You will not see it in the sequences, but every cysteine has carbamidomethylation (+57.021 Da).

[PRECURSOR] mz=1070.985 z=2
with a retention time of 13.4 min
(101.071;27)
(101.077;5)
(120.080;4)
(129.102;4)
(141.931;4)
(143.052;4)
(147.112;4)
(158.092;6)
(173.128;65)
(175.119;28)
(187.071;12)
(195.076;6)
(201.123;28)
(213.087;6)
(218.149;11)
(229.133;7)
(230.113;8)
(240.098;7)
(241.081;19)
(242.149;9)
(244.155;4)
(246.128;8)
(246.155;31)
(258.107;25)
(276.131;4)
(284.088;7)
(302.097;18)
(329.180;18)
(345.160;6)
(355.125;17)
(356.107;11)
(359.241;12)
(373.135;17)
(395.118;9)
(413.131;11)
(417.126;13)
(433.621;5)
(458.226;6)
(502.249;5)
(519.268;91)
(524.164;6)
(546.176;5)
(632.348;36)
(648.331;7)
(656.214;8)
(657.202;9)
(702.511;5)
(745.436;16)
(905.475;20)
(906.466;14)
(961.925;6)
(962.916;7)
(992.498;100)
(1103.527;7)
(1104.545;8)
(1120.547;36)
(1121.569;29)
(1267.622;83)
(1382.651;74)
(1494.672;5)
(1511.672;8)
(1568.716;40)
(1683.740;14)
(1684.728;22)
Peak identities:
| m/z | ion |
|---|---|
| 101.071 | Imm-Q |
| 120.080 | Imm-F |
| 158.092 | y1-NH3+ |
| 173.128 | a2+ |
| 175.119 | y1+ |
| 187.071 | internal GE |
| 201.123 | b2+ |
| 230.113 | internal QE-CO |
| 240.098 | internal QE-H2O |
| 242.149 | internal IQ |
| 246.155 | y2+ |
| 258.107 | internal QE |
| 276.131 | internal FQ |
| 284.088 | internal EDG-H2O |
| 302.097 | internal EDG |
| 329.180 | b3+ |
| 345.160 | internal CIA |
| 355.125 | internal QED-H2O |
| 359.241 | y3+ |
| 373.135 | internal QED |
| 417.126 | internal DGED |
| 458.226 | b4+ |
| 502.249 | y4-NH3+ |
| 519.268 | y4+ |
| 632.348 | y5+ |
| 745.436 | y6+ |
| 905.475 | y7+ |
| 961.925 | y16-H2O++ |
| 992.498 | y8+ |
| 1103.527 | y9-NH3+ |
| 1120.547 | y9+ |
| 1267.622 | y10+ |
| 1382.651 | y11+ |
| 1494.672 | y12-NH3+ |
| 1568.716 | y13+ |
| 1683.740 | y14+ |
Call: SIQEDGEDFQSCLICIAR, probability 99%
Mods: only the fixed ones
Molecular formula: C88H141N25O33S2
Monoisotopic mass: 2139.9565 Da
Neutral mass: 2139.955 Da
Stretches of unproven order: S1-I2, G6-E7

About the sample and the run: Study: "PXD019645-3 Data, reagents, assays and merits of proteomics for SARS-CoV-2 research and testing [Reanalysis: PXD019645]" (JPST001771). Conditions of this sample: material: cells. Peptides were generated by digestion with trypsin. Acquisition was done on Orbitrap Fusion Lumos.